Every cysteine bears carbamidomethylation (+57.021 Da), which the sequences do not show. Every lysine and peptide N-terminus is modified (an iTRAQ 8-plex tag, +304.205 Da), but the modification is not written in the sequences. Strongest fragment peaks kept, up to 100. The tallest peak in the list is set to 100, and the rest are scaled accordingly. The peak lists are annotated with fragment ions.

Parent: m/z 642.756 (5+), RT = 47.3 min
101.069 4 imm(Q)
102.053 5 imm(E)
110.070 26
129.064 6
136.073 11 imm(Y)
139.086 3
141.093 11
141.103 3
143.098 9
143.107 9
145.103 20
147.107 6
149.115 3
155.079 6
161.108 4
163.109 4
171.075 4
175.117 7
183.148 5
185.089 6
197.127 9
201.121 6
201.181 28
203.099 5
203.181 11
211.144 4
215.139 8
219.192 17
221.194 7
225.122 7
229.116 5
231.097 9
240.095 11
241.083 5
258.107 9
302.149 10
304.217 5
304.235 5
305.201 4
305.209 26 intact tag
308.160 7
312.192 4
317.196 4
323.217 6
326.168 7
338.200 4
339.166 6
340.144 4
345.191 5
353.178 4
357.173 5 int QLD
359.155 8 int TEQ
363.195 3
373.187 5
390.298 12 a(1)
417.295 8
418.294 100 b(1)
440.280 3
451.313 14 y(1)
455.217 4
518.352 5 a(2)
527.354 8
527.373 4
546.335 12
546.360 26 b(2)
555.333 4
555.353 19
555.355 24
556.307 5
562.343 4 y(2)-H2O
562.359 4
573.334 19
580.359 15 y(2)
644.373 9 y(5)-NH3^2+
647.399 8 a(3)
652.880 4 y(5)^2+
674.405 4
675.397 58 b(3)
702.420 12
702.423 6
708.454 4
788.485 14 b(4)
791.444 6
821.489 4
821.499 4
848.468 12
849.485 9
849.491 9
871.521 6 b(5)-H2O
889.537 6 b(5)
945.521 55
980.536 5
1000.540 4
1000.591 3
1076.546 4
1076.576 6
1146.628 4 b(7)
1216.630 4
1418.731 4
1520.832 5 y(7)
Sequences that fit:
  IQEITEQLDITTSEYEKEK, probability 99%
Modified residues: only the fixed ones
Share of listed intensity explained: 36%
Backbone bonds with an ion: 10 of 18
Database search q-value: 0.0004
Source protein: 60 kDa heat shock protein, mitochondrial (Hspd1, P63038)
Stretches of unproven order: E6-Q7, L8-T12, S13-E14, Y15-K17

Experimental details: Derived from Mus musculus. Sample details: material: cultured fibroblast cells; time: 24 h treatment; medium: DMEM with 10% fetal bovine serum; mixed in run: normal NIH-3T3 and Ras-transformed NIH-3T3 cells treated with vehicle (DMSO), geldanamycin, PU-H71 or pochoxime A. The proteins had been digested by trypsin. Instrument | TripleTOF 5600.